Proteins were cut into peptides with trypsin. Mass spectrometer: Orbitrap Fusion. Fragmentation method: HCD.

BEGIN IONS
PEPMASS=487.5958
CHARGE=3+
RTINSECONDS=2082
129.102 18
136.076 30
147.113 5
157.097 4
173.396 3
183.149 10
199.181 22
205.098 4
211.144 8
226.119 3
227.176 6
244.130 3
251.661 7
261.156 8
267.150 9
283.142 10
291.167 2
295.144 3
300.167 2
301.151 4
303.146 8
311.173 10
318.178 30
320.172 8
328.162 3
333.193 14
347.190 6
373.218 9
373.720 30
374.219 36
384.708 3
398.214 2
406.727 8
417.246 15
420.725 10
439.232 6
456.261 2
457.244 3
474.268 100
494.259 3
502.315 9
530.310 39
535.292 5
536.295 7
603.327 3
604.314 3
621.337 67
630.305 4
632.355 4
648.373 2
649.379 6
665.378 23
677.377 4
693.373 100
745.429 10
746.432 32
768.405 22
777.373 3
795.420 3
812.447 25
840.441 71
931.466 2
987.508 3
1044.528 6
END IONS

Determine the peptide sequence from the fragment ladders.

Taking the precursor at m/z 487.5958 with its charge of 3+, we get a neutral mass of 1459.766 Da.

y series read C-terminus first; origin at water plus a proton (19.018):
y1 147.113: +128.095 = K
y2 261.156: +114.043 = N
y3 318.178: +57.022 = G
y4 417.246: +99.068 = V
y5 474.268: +57.022 = G
y6 621.337: +147.069 = F
y7 768.405: +147.068 = F
y8 931.466: +163.061 = Y
Step from the final y ion to the whole peptide (MH+): 529.31 = an unassigned stretch

The b-ion series, read from the N-terminus, with a start of 1.007 (one proton):
b2 320.172: +319.165 = a gap that may be R + Y (this step gives no order)
b4 530.310: +210.138 = a gap that may be L/I + P (this step gives no order)
b5 693.373: +163.063 = Y
b6 840.441: +147.068 = F
b7 987.508: +147.067 = F
b8 1044.528: +57.020 = G

Putting the steps together: <319.165><210.138>YFFGVGNK. This is not a full sequence.

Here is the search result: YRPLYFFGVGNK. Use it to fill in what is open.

319.165 Da is YR, whose residues add up to 319.164.
210.138 Da is PL, whose residues add up to 210.137.
Its calculated mass is 1459.761 Da, and the precursor gives 1459.766.

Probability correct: 99%
Annotated peaks: 147.113 -> y(1)+; 261.156 -> y(2)+; 318.178 -> y(3)+; 417.246 -> y(4)+; 474.268 -> y(5)+; 621.337 -> y(6)+; 311.173 -> y(6)++; 768.405 -> y(7)+; 384.708 -> y(7)++; 931.466 -> y(8)+; 320.172 -> b(2)+; 530.310 -> b(4)+; 693.373 -> b(5)+; 347.190 -> b(5)++; 840.441 -> b(6)+; 420.725 -> b(6)++; 987.508 -> b(7)+; 494.259 -> b(7)++; 1044.528 -> b(8)+; 129.102 -> y(1)-H2O+; 244.130 -> y(2)-NH3+; 300.167 -> y(3)-H2O+; 301.151 -> y(3)-NH3+; 457.244 -> y(5)-NH3+; 604.314 -> y(6)-NH3+; 303.146 -> b(2)-NH3+; 502.315 -> a(4)+; 665.378 -> a(5)+; 812.447 -> a(6)+; 157.097 -> internal-GV; 183.149 -> internal-PL-CO; 205.098 -> internal-FG; 211.144 -> internal-PL; 267.150 -> internal-FF-CO; 295.144 -> internal-FF; 328.162 -> internal-GVGN; 136.076 -> imm. Y